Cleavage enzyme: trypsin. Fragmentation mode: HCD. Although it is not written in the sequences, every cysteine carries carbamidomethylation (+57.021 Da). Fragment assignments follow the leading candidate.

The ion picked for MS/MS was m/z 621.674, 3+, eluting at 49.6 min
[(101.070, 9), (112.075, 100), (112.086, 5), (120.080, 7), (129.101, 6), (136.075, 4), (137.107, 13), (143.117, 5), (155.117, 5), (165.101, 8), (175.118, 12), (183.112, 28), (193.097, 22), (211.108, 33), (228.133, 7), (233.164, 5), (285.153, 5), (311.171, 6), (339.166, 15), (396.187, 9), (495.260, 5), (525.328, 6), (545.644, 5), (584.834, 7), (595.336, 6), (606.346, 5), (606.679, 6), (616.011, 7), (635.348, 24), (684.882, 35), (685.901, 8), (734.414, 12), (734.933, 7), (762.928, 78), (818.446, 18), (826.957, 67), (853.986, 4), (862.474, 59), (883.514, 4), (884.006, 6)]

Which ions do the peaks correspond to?
175.12: y1
525.33: y4
635.35: y11^2+
684.88: y12^2+
734.41: y13^2+
762.93: y14^2+
826.96: y15^2+
862.47: y16^2+
211.11: b2
339.17: b3
396.19: b4
495.26: b5
595.34: y5-NH3
818.45: y15-NH3^2+
193.10: b2-H2O
112.08: a1
183.11: a2
311.17: a3
285.15: QGV internal
101.07: imm(Q)
112.09: imm(R-NH3)

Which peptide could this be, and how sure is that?
#1 [Acetyl]-PAQGVVTTLENVSPPRR (confidence 0.99)

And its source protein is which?
Fibronectin (FN1, P02751), residues 1894 to 1910.

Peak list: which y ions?
y1, y4, y11, y12, y13, y14, y15 and y16.

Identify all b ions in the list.
b2, b3, b4 and b5.